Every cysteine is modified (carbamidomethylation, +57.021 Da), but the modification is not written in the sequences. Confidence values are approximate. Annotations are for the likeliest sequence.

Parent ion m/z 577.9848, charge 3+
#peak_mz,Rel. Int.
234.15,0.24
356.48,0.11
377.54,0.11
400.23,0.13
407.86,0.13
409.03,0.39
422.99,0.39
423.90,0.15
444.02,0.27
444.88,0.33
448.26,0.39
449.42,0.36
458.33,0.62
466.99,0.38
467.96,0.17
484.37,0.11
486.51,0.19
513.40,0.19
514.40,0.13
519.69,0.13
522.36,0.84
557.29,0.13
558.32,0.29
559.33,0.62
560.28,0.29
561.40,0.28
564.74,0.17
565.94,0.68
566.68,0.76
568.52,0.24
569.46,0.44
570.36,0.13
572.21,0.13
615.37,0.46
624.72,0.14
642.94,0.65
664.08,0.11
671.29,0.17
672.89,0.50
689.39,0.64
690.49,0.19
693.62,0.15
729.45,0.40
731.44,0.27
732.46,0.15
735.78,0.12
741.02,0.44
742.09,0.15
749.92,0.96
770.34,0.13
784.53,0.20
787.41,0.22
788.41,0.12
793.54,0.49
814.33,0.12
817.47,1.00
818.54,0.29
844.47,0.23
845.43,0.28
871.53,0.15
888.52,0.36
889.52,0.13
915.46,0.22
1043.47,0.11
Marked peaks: y2 at 234.15; y7++ at 409.03; b7++ at 422.99; y8++ at 444.88; y4 at 448.26; b8++ at 458.33; b4 at 484.37; b9-H2O++ at 513.40; b9++ at 522.36; y5-H2O at 558.32; y11++ at 624.72; b11++ at 642.94; y6 at 689.39; y6 13C at 690.49; b12++ at 693.62; b6 at 731.44; b6 13C at 732.46; b13++ at 749.92; b14-H2O++ at 784.53; b14++ at 793.54; y7 at 817.47; y7 13C at 818.54; b7 at 844.47; y8 at 888.52; y8 13C at 889.52; b8 at 915.46; b9 at 1043.47
Potential peptides:
#1 KNIQSCLAQLQTLSK | 0.99
Chemical formula: C73H130N22O24S; Calculated monoisotopic mass: 1730.9349 Da; Bond coverage: 9 of 14; Neutral mass: 1730.933 Da; Order not shown by the fragments: K1-Q4, S5-C6, L10-Q11

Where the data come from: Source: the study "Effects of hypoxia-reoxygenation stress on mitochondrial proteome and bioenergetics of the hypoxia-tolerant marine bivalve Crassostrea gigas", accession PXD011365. Sample from Magallana gigas. Protein digestion was performed with trypsin. Fragment tolerance: 0.5 m/z.